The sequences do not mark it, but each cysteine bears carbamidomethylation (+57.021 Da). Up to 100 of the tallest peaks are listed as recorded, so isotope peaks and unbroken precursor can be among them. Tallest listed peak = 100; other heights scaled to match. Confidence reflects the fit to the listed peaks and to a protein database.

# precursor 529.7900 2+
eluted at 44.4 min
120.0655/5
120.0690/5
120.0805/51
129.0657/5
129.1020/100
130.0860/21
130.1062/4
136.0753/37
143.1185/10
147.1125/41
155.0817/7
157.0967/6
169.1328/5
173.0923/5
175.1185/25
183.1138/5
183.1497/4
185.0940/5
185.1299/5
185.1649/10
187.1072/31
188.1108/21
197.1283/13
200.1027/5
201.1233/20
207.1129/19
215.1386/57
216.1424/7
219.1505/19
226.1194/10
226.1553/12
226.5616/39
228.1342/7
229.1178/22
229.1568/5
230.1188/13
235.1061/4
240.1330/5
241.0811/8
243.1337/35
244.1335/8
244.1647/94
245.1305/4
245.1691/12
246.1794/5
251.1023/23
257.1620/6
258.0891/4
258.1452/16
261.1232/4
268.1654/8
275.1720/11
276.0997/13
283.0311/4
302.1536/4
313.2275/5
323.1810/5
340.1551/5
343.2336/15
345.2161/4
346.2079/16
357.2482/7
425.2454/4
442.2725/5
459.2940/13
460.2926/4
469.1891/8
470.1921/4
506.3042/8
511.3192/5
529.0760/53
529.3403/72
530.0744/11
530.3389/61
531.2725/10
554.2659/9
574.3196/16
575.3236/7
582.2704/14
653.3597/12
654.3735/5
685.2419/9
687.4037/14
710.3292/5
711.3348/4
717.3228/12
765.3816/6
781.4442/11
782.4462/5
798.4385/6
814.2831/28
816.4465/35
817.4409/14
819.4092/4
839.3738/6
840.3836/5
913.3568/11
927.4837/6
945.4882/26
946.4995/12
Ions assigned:
- y1, 147.11
- y2, 275.17
- y3, 346.21
- y4, 459.29
- y5, 574.32
- y6, 687.40
- y7, 816.45
- y8, 945.49
- b2, 243.13
- y1-H2O, 129.10
- y1-NH3, 130.09
- y2-H2O, 257.16
- y2-NH3, 258.15
- y7-H2O, 798.44
- y8-H2O, 927.48
- a2, 215.14
- y1-H2O iso1, 130.11
- a2 iso1, 216.14
- y5 iso1, 575.32
- y8 iso1, 946.50
Candidate peptides:
1. IEEIDLAQK, probability 99%
Monoisotopic mass: 1057.5655 Da | Error: -0.1 ppm | Intensity explained: 29% | Cleavages seen: 8 of 8 | Organism: Fervidobacterium pennivorans | Measured neutral mass: 1057.565 Da | Stretches of unproven order: none

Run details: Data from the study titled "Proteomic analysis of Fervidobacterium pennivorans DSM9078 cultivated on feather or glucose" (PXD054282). The sample material stems from Fervidobacterium pennivorans DSM 9078. Conditions of this sample: strain: DSM 9078; genome: CP003260. Cleavage enzyme: trypsin. Acquisition instrument: Orbitrap Exploris 480.